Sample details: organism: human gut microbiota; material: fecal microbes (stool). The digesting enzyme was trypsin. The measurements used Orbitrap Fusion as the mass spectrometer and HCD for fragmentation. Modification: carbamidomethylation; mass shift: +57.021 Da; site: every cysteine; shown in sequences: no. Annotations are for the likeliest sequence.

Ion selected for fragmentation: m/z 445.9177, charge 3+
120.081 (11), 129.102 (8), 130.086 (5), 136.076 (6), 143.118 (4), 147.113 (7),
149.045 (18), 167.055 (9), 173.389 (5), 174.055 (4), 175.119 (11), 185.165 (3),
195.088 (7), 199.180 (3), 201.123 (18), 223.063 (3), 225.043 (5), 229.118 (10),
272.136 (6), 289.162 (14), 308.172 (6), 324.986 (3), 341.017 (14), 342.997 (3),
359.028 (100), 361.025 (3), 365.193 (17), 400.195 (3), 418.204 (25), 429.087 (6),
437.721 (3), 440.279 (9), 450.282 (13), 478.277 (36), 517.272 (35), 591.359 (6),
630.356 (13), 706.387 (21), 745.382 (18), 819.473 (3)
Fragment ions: nothing assigned
Candidates: no reliable match
Precursor neutral mass: 1334.731 Da